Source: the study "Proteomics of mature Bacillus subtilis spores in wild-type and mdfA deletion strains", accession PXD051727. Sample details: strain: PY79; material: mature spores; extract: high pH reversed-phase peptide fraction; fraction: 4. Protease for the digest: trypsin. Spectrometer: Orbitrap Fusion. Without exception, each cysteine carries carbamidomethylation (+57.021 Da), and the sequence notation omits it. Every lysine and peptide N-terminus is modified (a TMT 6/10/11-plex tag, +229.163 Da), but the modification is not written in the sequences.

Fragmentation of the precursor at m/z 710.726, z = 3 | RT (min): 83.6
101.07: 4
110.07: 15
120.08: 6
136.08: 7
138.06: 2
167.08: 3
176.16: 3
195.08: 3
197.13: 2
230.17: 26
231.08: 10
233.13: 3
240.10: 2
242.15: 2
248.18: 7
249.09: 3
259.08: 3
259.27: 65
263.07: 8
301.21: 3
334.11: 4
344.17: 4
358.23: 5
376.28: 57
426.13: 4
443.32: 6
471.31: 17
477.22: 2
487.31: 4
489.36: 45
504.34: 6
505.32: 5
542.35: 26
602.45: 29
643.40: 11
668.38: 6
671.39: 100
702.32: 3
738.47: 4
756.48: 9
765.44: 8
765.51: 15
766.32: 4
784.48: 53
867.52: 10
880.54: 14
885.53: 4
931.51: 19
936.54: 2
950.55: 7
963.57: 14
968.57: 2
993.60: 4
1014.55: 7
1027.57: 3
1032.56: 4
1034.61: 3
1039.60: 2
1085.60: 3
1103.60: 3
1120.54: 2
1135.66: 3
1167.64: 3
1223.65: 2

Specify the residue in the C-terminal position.
Lysine, i.e. K.

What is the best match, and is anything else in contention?
  AGIAEIM[Oxidation]TAM[Oxidation]DYLIK | 99%

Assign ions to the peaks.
{"671.39": "b5", "376.28": "y1", "784.48": "b6", "489.36": "y2", "602.45": "y3", "230.17": "tag ion", "542.35": "b4", "931.51": "b7", "471.31": "b3", "765.51": "y4", "963.57": "y6-CH4SO", "880.54": "y5", "643.40": "a5", "867.52": "b7-CH4SO", "231.08": "internal M[Oxidation]T-H2O", "756.48": "a6", "263.07": "internal M[Oxidation]D", "1014.55": "b8-H2O", "136.08": "immonium Y", "443.32": "a3", "358.23": "b2", "334.11": "internal AM[Oxidation]D", "1032.56": "b8", "426.13": "internal M[Oxidation]DY", "301.21": "b1", "1085.60": "b9-H2O", "1027.57": "y6", "1103.60": "b9", "1034.61": "y7-CH4SO", "249.09": "internal M[Oxidation]T", "1135.66": "y8-CH4SO", "242.15": "internal GIA", "1039.60": "b9-CH4SO", "968.57": "b8-CH4SO"}

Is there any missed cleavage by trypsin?
None present.